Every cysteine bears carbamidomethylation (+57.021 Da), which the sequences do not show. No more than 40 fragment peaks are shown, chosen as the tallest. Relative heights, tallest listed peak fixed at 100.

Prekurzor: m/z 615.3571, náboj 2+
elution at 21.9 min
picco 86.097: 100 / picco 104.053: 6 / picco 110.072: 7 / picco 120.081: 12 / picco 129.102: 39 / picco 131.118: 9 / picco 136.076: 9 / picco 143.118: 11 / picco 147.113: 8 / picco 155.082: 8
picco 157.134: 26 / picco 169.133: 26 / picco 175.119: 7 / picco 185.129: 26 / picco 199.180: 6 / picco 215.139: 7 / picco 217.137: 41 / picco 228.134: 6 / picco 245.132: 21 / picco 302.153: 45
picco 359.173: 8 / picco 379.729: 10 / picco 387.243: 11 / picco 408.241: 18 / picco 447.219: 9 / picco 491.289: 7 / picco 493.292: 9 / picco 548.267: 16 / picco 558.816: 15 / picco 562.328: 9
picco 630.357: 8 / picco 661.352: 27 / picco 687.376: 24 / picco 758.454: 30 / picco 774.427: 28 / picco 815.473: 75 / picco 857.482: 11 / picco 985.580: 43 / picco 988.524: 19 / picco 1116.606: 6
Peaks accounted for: y_1 +K (147.113); y_4 +STR (491.289); y_5 +A (562.328); y_7 +PV (758.454); y_7²⁺ (379.729); y_8 +G (815.473); y_8²⁺ (408.241); y_10 +GI (985.580); y_10²⁺ (493.292); y_11²⁺ +M (558.816); b_2 +IM (245.132); b_3 +G (302.153); y_1-H2O (129.102); a_2 (217.137); internal GP (155.082); internal GIG (228.134); internal MGIG (359.173); L/I immonium (86.097); M immonium (104.053)
Best match: IMGIGPVASTRK [almost certain]
Modified residues: none
Calculated mass: 1228.6962 Da
Error: +2.8 ppm
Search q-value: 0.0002
From protein: Acetyl-CoA acetyltransferase (ANACAC_00256, B0M9N4)
Order not shown by the fragments: P6-V7, S9-R11

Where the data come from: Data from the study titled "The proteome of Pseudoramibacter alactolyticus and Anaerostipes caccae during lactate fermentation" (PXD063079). The study's record names Anaerostipes caccae and Pseudoramibacter alactolyticus. Recorded for this sample: material: cells; time: mid-exponential phase. The digestion used trypsin. Note that the data were acquired on Q Exactive with HCD fragmentation.